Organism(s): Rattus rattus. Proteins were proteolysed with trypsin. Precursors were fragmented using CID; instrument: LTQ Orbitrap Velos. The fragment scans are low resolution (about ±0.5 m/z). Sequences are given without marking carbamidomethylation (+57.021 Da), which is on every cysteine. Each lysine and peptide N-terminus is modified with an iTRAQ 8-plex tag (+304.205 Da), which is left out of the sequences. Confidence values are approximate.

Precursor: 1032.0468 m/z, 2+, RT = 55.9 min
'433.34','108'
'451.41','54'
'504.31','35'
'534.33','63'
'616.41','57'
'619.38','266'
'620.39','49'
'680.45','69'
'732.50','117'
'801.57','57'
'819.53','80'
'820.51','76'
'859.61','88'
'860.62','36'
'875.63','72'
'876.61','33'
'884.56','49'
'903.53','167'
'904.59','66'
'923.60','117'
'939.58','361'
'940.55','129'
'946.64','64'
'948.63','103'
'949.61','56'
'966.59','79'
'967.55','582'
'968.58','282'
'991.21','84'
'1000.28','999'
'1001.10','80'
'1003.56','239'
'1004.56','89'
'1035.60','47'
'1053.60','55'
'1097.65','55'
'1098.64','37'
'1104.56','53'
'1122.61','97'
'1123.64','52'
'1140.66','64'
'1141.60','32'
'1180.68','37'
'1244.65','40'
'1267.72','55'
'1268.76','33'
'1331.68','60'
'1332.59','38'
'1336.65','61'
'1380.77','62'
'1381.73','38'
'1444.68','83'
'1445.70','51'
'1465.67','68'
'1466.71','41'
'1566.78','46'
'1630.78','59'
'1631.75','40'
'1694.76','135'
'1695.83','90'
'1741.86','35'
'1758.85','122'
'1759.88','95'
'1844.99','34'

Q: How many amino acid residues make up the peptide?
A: The peptide is 13 residues long.

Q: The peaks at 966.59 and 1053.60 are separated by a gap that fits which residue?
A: Between the peaks lies a gap of 87.01, matching serine (S), for which the residue mass is 87.03.

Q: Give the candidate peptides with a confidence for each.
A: QADLSFSSPVEM(ox)K (0.99)

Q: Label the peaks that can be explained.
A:
- 433.34: b1
- 451.41: y1
- 504.31: b2
- 619.38: b3
- 620.39: b3 13C
- 732.50: b4
- 801.57: b5-H2O
- 819.53: b5
- 923.60: y5
- 948.63: b6-H2O
- 966.59: b6
- 1035.60: b7-H2O
- 1053.60: b7
- 1097.65: y7
- 1098.64: y7 13C
- 1122.61: b8-H2O
- 1140.66: b8
- 1141.60: b8 13C
- 1244.65: y8
- 1331.68: y9
- 1332.59: y9 13C
- 1336.65: b10
- 1444.68: y10
- 1445.70: y10 13C
- 1465.67: b11
- 1466.71: b11 13C
- 1630.78: y12
- 1631.75: y12 13C

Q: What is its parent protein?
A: Heterogeneous nuclear ribonucleoprotein C (Hnrnpc, G3V9R8, Rattus norvegicus), residues 210 to 222.

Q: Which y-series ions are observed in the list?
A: y1, y5, y7, y8, y9, y10 and y12.

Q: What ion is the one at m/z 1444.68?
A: m/z 1444.68 is due to y10, that is, the last 10 residues (LSFSSPVEMK), charge 1+.